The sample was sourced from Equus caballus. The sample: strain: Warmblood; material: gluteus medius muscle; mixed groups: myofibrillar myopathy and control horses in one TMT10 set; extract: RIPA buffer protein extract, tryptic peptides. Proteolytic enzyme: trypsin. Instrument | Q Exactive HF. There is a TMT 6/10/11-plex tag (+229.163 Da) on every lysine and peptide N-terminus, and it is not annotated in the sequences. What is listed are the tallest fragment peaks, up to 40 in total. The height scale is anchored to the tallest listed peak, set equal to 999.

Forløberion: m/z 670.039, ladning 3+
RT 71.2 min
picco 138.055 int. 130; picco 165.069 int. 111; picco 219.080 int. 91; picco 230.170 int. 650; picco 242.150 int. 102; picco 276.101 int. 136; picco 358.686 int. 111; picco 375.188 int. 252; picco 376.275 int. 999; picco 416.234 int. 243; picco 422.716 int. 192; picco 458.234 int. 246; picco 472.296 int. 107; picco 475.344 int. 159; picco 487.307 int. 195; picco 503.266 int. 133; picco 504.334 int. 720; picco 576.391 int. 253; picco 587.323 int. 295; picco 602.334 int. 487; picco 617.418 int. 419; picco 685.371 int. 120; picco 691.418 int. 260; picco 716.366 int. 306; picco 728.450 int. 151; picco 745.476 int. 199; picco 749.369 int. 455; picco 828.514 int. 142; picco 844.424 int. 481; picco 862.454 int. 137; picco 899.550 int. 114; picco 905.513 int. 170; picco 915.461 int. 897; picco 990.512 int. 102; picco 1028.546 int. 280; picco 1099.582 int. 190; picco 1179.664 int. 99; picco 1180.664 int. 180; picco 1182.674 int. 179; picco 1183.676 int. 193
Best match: EGSVM[Oxidation]LQIDVDTVK (high, 99%)
Molecular formula: C81[13C]8H152N18[15N]2O29S | Theoretical neutral mass: 2007.0964 Da | Intensity explained: 39% | Bond coverage: 11 of 13 | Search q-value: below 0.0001 | Protein's organism: Equus caballus | Neutral mass: 2007.095 Da | Order not shown by the fragments: E1-G2, D9-V10
Fragment ions: 230.170 (tag ion); 376.275 (y1); 416.234 (b2); 475.344 (y2); 503.266 (b3); 576.391 (y3); 602.334 (b4); 685.371 (b5-CH4SO); 691.418 (y4); 749.369 (b5); 862.454 (b6); 905.513 (y6); 990.512 (b7)